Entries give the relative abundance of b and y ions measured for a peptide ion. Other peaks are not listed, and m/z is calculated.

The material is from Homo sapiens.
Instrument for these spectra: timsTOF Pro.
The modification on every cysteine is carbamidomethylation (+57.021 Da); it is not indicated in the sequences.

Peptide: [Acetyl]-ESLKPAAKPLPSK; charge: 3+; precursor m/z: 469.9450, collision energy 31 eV
234.145	56 = y2
259.092	22 = b2
331.198	59 = y3
372.177	23 = b3
444.282	17 = y4
454.782	35 = y9++
500.271	29 = b4
541.334	100 = y5
597.324	19 = b5
618.887	28 = y12++
668.361	26 = b6
669.429	23 = y6
739.398	40 = b7
740.466	24 = y7
811.504	11 = y8
867.493	27 = b8
908.556	39 = y9
1036.651	17 = y10

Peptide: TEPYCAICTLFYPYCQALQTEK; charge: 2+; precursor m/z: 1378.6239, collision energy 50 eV
377.203	61 = y3
618.346	59 = y5
722.281	63 = b6
817.441	100 = y7
835.365	67 = b7
1096.444	70 = b9
1209.528	14 = b10
1237.588	63 = y10
1400.651	67 = y11
1547.720	25 = y12

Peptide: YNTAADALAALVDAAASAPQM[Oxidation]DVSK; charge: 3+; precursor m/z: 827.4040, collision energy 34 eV
379.161	40 = b3
448.240	46 = y4
489.732	54 = y9++
521.235	57 = b5
636.262	43 = b6
703.335	29 = y14++
723.334	100 = y6
820.384	56 = b8
820.387	91 = y7
891.421	63 = b9
891.424	100 = y8
962.458	60 = b10
978.456	90 = y9
1049.493	30 = y10
1075.542	43 = b11
1174.610	13 = b12

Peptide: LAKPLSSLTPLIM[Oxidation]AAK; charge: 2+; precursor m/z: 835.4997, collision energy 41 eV
218.150	44 = y2
289.187	52 = y3
313.223	55 = b3
410.276	39 = b4
436.222	53 = y4
523.360	100 = b5
610.392	63 = b6
697.424	37 = b7
759.443	22 = y7
810.508	36 = b8
860.491	29 = y8
911.556	37 = b9
973.575	63 = y9
1060.607	19 = y10
1147.639	16 = y11
1234.777	27 = b12
1260.723	8 = y12
1357.776	29 = y13
1452.849	35 = b14

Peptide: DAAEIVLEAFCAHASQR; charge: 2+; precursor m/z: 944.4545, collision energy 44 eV
258.108	62 = b3
303.178	42 = y2
387.151	86 = b4
390.210	36 = y3
461.247	51 = y4
500.235	81 = b5
598.306	32 = y5
599.304	100 = b6
669.343	54 = y6
712.388	28 = b7
829.373	56 = y7
841.430	7 = b8
912.467	33 = b9
976.442	27 = y8
1047.479	30 = y9
1176.521	24 = y10
1289.606	16 = y11
1290.604	43 = b12
1388.674	16 = y12
1501.758	6 = y13

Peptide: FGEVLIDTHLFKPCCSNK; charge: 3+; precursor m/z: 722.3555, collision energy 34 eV
205.097	32 = b2
261.156	16 = y2
334.140	54 = b3
348.188	21 = y3
383.155	25 = y6++
433.208	100 = b4
447.202	30 = y7++
508.218	42 = y4
520.736	34 = y8++
546.292	38 = b5
577.278	23 = y9++
645.808	62 = y10++
659.376	28 = b6
668.249	28 = y5
696.332	33 = y11++
749.409	35 = b13++
753.845	43 = y12++
765.302	36 = y6
774.403	18 = b7
810.387	69 = y13++
829.424	5 = b14++
866.929	61 = y14++
893.397	35 = y7
916.463	33 = y15++
952.955	32 = b16++
980.985	29 = y16++
1009.495	69 = y17++
1009.977	25 = b17++
1012.510	6 = b9
1040.465	44 = y8
1153.549	16 = y9
1619.767	11 = y13

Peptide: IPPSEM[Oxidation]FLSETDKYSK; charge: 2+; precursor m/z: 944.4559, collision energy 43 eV
395.229	80 = b4
397.208	79 = y3
525.303	100 = y4
671.307	79 = b6
741.378	51 = y6
931.459	66 = b8
957.452	68 = y8
1363.609	17 = b12

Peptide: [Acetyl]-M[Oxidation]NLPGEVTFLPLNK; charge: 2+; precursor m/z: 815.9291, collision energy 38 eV
261.156	40 = y2
304.096	78 = b2
374.240	21 = y3
417.180	100 = b3
471.293	76 = y4
514.233	23 = b4
571.254	20 = b5
584.377	36 = y5
700.297	15 = b6
731.445	27 = y6
799.365	20 = b7
832.493	32 = y7
900.413	17 = b8
931.561	23 = y8
1047.482	15 = b9
1060.604	27 = y9
1117.625	15 = y10
1160.566	26 = b10
1214.678	50 = y11
1327.762	5 = y12

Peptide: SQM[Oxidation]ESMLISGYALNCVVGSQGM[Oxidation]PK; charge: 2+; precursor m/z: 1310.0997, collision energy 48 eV
244.166	75 = y2
448.222	48 = y4
492.176	40 = b4
576.281	11 = y5
579.208	64 = b5
663.313	40 = y6
710.248	38 = b6
720.334	100 = y7
819.403	59 = y8
823.332	27 = b7
918.471	10 = y9
936.417	86 = b8
1023.449	11 = b9
1080.470	10 = b10
1192.545	49 = y11
1305.629	38 = y12
1427.655	65 = b13
1539.729	56 = y14

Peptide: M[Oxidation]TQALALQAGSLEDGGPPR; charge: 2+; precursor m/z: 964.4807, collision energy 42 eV
426.246	15 = y4
448.186	81 = b4
483.267	79 = y5
561.270	78 = b5
632.307	40 = b6
727.337	82 = y7
745.391	84 = b7
840.421	61 = y8
873.450	52 = b8
927.453	51 = y9
944.487	72 = b9
984.474	45 = y10
1001.508	54 = b10
1055.512	79 = y11
1183.570	15 = y12
1296.654	15 = y13
1367.691	100 = y14

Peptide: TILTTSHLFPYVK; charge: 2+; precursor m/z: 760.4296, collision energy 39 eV
246.181	43 = y2
328.223	52 = b3
409.245	34 = y3
506.297	86 = y4
617.350	62 = b6
653.366	100 = y5
754.409	35 = b7
766.450	71 = y6
867.493	40 = b8
903.509	24 = y7
990.541	34 = y8
1014.562	22 = b9
1091.588	17 = y9
1192.636	32 = y10
1274.678	8 = b11
1305.720	10 = y11

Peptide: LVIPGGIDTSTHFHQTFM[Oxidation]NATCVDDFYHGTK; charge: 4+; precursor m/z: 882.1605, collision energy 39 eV
213.160	100 = b2
248.160	96 = y2
305.182	66 = y3
326.244	29 = b3
376.690	41 = y6++
442.241	74 = y4
491.717	57 = y8++
541.251	74 = y9++
605.304	11 = y5
621.266	63 = y10++
671.790	83 = y11++
707.309	45 = y12++
752.373	60 = y6
764.330	9 = y13++
837.848	19 = y14++
867.400	22 = y7
961.906	36 = y16++
982.427	11 = y8
1081.495	18 = y9
1241.526	34 = y10
1342.573	31 = y11

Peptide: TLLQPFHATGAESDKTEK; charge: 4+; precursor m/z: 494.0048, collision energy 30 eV
215.139	83 = b2
276.155	11 = y2
505.298	62 = y4
553.334	27 = b5
637.305	100 = y12++
707.357	56 = y6
759.365	64 = y14++
836.400	25 = y7
849.428	44 = b16++
964.458	31 = y9
1136.543	33 = y11